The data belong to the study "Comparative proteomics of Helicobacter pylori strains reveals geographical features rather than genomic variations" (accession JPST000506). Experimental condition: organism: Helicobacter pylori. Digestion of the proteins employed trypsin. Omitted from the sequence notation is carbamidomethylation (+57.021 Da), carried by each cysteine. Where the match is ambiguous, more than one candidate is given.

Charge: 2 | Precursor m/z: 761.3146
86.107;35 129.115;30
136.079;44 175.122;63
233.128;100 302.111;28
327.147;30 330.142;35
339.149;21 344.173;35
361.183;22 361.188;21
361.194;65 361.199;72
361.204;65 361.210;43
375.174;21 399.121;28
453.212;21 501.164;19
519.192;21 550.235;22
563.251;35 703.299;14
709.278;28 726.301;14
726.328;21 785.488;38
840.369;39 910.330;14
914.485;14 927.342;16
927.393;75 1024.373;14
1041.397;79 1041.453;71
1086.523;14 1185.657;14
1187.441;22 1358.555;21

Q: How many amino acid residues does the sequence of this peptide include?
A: The peptide is 12 residues long.

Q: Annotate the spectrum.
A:
m/z 175.122: y1 +R
m/z 361.199: y2 +W
m/z 563.251: y4 +SD
m/z 726.328: y5 +Y
m/z 840.369: y6 +N
m/z 927.393: y7 +S
m/z 1041.453: y8 +N
m/z 1358.555: y11 +GPY
m/z 344.173: y2-NH3
m/z 709.278: y5-NH3
m/z 1024.373: y8-NH3
m/z 1187.441: y9-NH3
m/z 136.079: a1
m/z 375.174: internal PYN
m/z 129.115: immonium R

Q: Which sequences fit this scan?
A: YGPYNSNYSDWR
Assignment confidence: 0.99